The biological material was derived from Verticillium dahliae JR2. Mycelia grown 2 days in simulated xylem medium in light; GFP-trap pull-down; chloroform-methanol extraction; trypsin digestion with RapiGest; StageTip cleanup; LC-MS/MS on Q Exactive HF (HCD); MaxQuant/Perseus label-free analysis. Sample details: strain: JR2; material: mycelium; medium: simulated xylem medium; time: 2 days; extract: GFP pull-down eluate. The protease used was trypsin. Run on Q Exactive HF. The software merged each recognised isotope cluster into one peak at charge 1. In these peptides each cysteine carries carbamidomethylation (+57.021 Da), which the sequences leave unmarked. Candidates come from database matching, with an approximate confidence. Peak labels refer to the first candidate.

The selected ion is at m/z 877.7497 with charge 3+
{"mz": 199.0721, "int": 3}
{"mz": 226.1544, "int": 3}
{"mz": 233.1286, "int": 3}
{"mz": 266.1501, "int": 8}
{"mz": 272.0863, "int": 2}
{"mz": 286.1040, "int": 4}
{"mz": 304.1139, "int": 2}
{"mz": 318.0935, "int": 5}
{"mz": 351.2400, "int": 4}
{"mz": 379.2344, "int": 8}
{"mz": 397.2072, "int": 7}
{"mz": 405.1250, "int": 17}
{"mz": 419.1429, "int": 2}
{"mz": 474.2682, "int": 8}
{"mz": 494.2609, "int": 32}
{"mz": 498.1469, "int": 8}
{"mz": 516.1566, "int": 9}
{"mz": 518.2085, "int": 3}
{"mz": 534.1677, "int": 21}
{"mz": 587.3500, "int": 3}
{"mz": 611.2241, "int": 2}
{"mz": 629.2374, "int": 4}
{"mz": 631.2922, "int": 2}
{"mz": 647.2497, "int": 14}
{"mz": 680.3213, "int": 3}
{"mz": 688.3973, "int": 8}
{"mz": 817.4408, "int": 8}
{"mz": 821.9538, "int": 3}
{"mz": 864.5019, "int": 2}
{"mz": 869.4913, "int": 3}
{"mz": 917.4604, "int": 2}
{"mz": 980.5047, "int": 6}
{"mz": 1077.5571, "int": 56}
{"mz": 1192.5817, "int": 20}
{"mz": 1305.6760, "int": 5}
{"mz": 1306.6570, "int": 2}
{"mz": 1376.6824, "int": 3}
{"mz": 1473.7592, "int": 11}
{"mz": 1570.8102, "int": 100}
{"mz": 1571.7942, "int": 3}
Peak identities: b2-H2O+ (199.0721), internal PPA (266.1501), b3-H2O+ (286.1040), b3+ (304.1139), internal SDD (318.0935), internal PPAI (379.2344), internal PAID (397.2072), internal SSDD (405.1250), b4+ (419.1429), y4+ (474.2682), internal PPAID (494.2609), b5-H2O+ (516.1566), b5+ (534.1677), y5+ (587.3500), b6-H2O+ (629.2374), b6+ (647.2497), y6+ (688.3973), y7+ (817.4408), y8+ (980.5047), y9+ (1077.5571), y10+ (1192.5817), y11+ (1305.6760), y13+ (1473.7592), y14+ (1570.8102)
Rank 1: [Acetyl]-SSSDDLIDGEPPAIDPYETLGLER (99%)
PTMs: acetylation on the N-terminus
Formula: C113H175N27O45
Mass error: +1.4 ppm
Share of listed intensity explained: 88%
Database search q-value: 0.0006
Residues the ladder does not order: S1-S3, I7-E10, P12-A13, G21-R24